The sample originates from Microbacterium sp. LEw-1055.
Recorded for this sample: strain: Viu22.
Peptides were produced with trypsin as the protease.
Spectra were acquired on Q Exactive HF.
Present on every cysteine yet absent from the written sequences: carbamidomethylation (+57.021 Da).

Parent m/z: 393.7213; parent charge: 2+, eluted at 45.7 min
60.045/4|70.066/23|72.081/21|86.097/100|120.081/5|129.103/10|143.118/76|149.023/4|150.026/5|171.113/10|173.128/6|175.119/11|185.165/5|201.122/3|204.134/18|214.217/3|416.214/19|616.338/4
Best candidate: GLSLPDGK, 0.90
Modifications: none
Mass error: -0.3 ppm
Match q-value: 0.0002
Observed mass: 785.428 Da
Order not fixed by the main ion series: G1-L2, S3-L4, P5-D6, G7-K8
Annotation:
60.045/4 S immonium|70.066/23 P immonium|72.081/21 unassigned|86.097/100 L/I immonium|120.081/5 unassigned|129.103/10 y1-18|143.118/76 a2|149.023/4 unassigned|150.026/5 unassigned|171.113/10 b2|173.128/6 internal LS-28|175.119/11 unassigned|185.165/5 unassigned|201.122/3 internal LS|204.134/18 y2|214.217/3 unassigned|416.214/19 y4|616.338/4 y6